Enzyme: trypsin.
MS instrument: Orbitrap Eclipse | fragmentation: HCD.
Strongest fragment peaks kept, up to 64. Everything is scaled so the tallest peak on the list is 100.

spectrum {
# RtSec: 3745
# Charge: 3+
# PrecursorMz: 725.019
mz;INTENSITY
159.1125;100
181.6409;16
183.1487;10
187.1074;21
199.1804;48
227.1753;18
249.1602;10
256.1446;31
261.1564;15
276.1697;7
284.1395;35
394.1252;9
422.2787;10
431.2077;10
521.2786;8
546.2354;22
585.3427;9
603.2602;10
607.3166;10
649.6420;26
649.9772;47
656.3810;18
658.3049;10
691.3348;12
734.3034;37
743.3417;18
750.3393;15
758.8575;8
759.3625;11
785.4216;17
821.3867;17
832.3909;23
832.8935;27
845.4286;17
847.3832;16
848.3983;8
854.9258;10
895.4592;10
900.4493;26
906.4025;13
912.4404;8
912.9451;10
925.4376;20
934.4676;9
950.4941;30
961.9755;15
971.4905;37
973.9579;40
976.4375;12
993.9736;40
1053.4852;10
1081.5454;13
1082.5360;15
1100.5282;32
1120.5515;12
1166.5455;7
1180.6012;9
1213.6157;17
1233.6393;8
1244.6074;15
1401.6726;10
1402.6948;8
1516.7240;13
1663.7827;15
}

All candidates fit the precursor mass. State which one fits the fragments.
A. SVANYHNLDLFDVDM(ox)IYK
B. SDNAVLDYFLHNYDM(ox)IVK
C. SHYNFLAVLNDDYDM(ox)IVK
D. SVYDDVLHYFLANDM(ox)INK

D fits best.

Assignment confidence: good, 90%
Ion assignments: 159.1125 = a2 | 993.9736 = y16^2 | 187.1074 = b2 | 821.3867 = y7 | 261.1564 = y2 | 961.9755 = y16-CH4SO^2 | 750.3393 = y6 | 1244.6074 = y10 | 1081.5454 = y9 | 691.3348 = y11^2 | 912.9451 = y15^2+i | 854.9258 = y14^2 | 1180.6012 = y10-CH4SO | 934.4676 = y8 | 394.1252 = internal YDD | 912.4404 = y15^2 | 521.2786 = y4